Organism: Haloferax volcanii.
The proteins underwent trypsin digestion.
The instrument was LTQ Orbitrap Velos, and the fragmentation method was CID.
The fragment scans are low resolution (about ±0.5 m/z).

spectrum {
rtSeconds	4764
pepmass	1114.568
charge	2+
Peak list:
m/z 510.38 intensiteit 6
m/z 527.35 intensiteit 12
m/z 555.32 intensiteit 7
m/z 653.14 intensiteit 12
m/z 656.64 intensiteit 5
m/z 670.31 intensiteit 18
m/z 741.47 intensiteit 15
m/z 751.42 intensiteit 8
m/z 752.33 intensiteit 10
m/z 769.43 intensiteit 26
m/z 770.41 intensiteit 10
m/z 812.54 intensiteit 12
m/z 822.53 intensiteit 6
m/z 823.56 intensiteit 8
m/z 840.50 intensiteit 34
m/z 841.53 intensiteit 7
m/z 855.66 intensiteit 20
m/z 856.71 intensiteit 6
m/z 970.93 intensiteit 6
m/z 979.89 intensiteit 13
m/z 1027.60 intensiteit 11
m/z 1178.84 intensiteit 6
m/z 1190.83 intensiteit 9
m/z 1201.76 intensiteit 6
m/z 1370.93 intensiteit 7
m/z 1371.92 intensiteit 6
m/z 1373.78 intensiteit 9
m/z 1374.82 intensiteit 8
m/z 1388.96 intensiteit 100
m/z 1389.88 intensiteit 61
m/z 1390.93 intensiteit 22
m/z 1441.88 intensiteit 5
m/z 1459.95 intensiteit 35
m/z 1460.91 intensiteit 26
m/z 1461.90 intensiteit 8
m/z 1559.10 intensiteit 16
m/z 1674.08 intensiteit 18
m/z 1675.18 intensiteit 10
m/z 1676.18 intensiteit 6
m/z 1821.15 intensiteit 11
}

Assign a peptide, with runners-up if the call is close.
GVNHFDVAPTYGDAELKLGPK
Probability: 0.99

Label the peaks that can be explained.
| m/z | ion |
|---|---|
| 1388.96 | y13 |
| 1389.88 | y13 isotope |
| 1459.95 | y14 |
| 840.50 | b8 |
| 1460.91 | y14 isotope |
| 769.43 | b7 |
| 855.66 | y8 |
| 670.31 | b6 |
| 1674.08 | y16 |
| 1559.10 | y15 |
| 741.47 | a7 |
| 979.89 | y18 2+ |
| 527.35 | a5 |
| 812.54 | a8 |
| 1027.60 | y10 |
| 1821.15 | y17 |
| 770.41 | b7 isotope |
| 752.33 | b7-NH3 |
| 1675.18 | y16 isotope |
| 1373.78 | b13 |
| 1190.83 | y11 |
| 823.56 | b8-NH3 |
| 751.42 | b7-H2O |
| 1374.82 | b13 isotope |
| 555.32 | b5 |
| 841.53 | b8 isotope |
| 1370.93 | y13-H2O |
| 822.53 | b8-H2O |
| 856.71 | y8 isotope |
| 1201.76 | b11 |
| 1441.88 | y14-H2O |